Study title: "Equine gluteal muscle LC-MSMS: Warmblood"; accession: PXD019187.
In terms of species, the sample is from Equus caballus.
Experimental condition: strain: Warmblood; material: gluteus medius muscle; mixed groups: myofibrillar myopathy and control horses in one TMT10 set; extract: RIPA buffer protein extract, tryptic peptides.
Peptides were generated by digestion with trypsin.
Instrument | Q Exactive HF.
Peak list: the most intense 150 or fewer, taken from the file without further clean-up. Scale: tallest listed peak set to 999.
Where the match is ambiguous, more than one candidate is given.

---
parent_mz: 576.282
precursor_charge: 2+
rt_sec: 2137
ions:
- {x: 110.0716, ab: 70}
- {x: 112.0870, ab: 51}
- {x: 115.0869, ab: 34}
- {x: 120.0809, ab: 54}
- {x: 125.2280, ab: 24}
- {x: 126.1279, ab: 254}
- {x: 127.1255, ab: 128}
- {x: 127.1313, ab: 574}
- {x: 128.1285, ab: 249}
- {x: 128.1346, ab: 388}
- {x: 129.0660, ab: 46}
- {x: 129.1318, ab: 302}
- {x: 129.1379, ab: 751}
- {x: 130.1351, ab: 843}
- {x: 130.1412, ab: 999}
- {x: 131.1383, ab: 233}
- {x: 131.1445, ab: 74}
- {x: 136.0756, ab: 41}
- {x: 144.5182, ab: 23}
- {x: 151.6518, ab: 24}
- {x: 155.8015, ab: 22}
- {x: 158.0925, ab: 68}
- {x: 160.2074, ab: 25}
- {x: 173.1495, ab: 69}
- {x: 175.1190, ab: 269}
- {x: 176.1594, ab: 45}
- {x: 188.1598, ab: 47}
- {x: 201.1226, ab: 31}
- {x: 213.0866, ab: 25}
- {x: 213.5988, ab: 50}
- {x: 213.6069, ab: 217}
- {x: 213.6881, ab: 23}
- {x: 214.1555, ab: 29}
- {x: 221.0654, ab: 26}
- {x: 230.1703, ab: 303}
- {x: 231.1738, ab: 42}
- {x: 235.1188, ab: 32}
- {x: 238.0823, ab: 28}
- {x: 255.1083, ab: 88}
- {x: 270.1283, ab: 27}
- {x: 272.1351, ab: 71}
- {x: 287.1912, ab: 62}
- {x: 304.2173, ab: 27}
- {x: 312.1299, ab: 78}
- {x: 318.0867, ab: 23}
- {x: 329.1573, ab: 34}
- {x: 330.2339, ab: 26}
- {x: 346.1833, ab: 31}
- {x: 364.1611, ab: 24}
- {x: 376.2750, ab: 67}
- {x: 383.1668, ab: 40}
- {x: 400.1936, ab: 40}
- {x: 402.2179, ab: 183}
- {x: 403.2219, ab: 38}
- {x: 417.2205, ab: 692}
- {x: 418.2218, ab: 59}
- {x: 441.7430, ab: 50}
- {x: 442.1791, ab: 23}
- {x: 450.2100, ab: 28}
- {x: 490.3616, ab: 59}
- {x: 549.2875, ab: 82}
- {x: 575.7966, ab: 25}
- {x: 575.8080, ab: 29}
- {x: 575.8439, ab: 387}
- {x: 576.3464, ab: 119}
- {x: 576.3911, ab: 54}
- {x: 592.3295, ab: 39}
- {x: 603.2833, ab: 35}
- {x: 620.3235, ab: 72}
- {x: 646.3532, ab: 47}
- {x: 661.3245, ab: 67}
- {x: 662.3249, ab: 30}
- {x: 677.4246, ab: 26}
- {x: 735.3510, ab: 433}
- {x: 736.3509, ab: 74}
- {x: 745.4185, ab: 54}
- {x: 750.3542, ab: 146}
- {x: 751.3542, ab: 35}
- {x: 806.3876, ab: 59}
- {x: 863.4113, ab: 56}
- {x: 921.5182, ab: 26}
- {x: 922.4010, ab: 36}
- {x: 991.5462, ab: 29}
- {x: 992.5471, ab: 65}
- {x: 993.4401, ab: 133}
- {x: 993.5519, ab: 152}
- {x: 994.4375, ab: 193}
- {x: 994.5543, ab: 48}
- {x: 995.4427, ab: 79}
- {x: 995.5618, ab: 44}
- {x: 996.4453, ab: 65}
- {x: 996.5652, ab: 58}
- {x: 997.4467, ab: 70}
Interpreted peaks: 112.0870 Imm-R-NH3, 120.0809 Imm-F, 126.1279 tag reporter, 127.1255 tag reporter, 127.1313 tag reporter, 128.1285 tag reporter, 128.1346 tag reporter, 129.0660 internal AG, 129.1318 tag reporter, 129.1379 tag reporter, 130.1351 tag reporter, 130.1412 tag reporter, 131.1383 tag reporter, 131.1445 tag reporter, 158.0925 y1-NH3, 175.1190 y1, 230.1703 cleaved tag, 231.1738 cleaved tag M+1, 272.1351 y2-NH3, 287.1912 b1, 329.1573 y3-NH3, 346.1833 y3, 400.1936 y4-NH3, 402.2179 b2, 403.2219 b2 M+1, 417.2205 y4, 418.2218 y4 M+1, 549.2875 b3, 592.3295 a4, 603.2833 y6, 620.3235 b4, 735.3510 b5, 736.3509 b5 M+1, 750.3542 y7, 751.3542 y7 M+1, 806.3876 b6, 863.4113 b7
Call: (tmt)-GDFADAGNR (prob. 0.99)
Modifications: a TMT 6/10/11-plex tag on the N-terminus
Molecular formula: C45[13C]4H75N14[15N]O17
Theoretical neutral mass: 1150.5570 Da
Intensity explained: 71%
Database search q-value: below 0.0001
Source protein: Fibrinogen alpha chain (FGA, A0A3Q2HTG2)
Location: 112-120
Precursor neutral mass: 1150.549 Da
Order taken from the database: none